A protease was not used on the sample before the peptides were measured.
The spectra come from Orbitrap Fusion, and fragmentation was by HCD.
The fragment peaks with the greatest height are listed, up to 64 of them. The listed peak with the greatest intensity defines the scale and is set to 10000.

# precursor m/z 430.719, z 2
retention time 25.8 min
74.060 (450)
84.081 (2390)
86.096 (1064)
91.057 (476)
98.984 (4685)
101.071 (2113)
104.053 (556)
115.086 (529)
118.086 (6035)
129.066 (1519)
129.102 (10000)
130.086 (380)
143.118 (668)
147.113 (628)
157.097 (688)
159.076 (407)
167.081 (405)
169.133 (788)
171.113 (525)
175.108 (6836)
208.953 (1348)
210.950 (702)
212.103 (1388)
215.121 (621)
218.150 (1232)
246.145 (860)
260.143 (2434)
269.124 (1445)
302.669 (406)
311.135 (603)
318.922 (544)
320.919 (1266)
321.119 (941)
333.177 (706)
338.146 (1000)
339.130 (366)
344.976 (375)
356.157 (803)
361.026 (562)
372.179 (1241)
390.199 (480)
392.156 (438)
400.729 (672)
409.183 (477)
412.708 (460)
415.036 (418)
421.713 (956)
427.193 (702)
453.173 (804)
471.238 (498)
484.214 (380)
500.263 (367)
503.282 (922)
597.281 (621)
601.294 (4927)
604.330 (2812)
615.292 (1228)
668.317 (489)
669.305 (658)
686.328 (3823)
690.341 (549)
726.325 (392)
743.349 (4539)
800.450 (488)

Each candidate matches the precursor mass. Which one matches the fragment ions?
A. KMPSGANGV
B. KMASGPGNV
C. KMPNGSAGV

Candidate C: KMPNGSAGV.

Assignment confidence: 99%
What each peak is: 118.086 = y1 +V; 175.108 = y2 +G; 246.145 = y3 +A; 333.177 = y4 +S; 390.199 = y5 +G; 601.294 = y7 +PN; 260.143 = b2 +KM; 471.238 = b4 +PN; 615.292 = b6 +GS; 686.328 = b7 +A; 743.349 = b8 +G; 372.179 = b8++; 157.097 = y2-H2O; 597.281 = b6-H2O; 668.317 = b7-H2O; 669.305 = b7-NH3; 726.325 = b8-NH3; 421.713 = prec-H2O++; 101.071 = internal-AG-CO; 129.066 = internal-AG; 159.076 = internal-SA; 212.103 = internal-PN; 269.124 = internal-PNG; 356.157 = internal-PNGS; 427.193 = internal-PNGSA; 484.214 = internal-PNGSAG; 84.081 = imm K-NH3; 104.053 = imm M